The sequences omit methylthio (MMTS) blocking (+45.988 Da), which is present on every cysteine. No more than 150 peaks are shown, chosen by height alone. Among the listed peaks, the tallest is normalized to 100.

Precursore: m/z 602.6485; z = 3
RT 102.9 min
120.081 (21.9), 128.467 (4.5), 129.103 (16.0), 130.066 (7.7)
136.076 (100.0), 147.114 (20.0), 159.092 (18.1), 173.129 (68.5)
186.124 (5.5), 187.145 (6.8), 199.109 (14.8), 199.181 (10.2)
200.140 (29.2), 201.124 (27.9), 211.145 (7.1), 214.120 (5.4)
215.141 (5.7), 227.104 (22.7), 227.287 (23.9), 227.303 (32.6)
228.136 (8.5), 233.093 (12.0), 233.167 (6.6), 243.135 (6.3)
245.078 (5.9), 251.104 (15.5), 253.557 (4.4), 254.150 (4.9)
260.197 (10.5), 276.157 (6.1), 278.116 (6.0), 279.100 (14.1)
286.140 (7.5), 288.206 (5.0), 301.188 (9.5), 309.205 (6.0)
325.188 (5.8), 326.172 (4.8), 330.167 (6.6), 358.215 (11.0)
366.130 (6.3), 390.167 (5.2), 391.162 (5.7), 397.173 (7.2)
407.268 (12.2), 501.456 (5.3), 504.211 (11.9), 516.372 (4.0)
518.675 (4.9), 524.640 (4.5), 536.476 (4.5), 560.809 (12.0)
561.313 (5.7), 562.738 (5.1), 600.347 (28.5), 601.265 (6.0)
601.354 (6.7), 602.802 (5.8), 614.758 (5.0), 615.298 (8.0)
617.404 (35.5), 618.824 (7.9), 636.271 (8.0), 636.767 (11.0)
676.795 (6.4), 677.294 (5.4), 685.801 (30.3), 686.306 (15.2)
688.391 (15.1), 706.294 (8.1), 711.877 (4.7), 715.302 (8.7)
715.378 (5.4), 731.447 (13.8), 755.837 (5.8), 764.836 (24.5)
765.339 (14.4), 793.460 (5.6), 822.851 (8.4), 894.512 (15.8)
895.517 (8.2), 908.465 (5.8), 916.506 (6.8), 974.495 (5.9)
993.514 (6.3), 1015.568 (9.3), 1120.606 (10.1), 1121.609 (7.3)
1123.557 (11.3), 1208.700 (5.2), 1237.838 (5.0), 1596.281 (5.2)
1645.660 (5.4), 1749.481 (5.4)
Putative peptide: SLEDLGAPEYNPIFLK (prob. 0.99)
PTMs: none
Molecular formula: C84H128N18O26
Calculated monoisotopic mass: 1804.9247 Da
Intensity explained: 41%
Backbone bonds with an ion: 10 of 15
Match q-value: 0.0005
Observed mass: 1804.924 Da
Order not shown by the fragments: S1-L2, D4-G6, P8-E9, P12-I13
Ion assignments: 147.11 [y1]; 260.20 [y2]; 407.27 [y3]; 617.40 [y5]; 309.21 [y5 2+]; 731.45 [y6]; 894.51 [y7]; 1120.61 [y9]; 560.81 [y9 2+]; 201.12 [b2]; 330.17 [b3]; 615.30 [b6]; 129.10 [y1-H2O]; 173.13 [a2]; 286.14 [int(DLG)]; 325.19 [int(NPI)]; 358.22 [int(PIF)]; 390.17 [int(PEY)]; 504.21 [int(PEYN)]; 601.27 [int(PEYNP)]; 120.08 [immonium F]; 136.08 [immonium Y]; 561.31 [y9 2+ isotope]; 895.52 [y7 isotope]; 1121.61 [y9 isotope]

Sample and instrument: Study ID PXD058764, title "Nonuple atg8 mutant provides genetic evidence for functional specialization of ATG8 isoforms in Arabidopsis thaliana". Taxon: Arabidopsis thaliana. Sample conditions: strain: Col-0; material: seedlings, 7-day-old; extract: streptavidin pull-down of biotinylated proteins, on-bead trypsin digest. Digested with trypsin. Mass spectrometer: Orbitrap Exploris 480. Fragmentation method: HCD.